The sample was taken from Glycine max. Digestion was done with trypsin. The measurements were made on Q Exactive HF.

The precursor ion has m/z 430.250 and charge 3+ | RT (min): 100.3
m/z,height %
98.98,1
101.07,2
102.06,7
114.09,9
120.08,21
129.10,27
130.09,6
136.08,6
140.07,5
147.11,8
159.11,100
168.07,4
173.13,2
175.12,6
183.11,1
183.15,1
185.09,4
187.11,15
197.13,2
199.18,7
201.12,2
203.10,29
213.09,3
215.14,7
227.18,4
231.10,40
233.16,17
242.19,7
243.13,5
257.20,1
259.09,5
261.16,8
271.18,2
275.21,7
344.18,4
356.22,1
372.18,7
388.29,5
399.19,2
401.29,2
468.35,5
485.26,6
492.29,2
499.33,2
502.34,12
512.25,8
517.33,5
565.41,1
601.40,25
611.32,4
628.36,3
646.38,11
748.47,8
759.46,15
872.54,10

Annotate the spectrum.
102.06 = immonium E, 129.10 = y1-H2O, 130.09 = y1-NH3, 147.11 = y1, 159.11 = a2, 187.11 = b2, 257.20 = y2-H2O, 275.21 = y2, 344.18 = int(TEI), 356.22 = int(EII), 372.18 = int(IEE), 388.29 = y3, 399.19 = b4-H2O, 485.26 = int(EIIE), 492.29 = y8-H2O++, 499.33 = y4-H2O, 517.33 = y4, 628.36 = y5-H2O, 646.38 = y5, 759.46 = y6, 872.54 = y7

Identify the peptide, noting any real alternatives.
{"SVTEIIEELKK": "99%"}

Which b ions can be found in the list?
b2.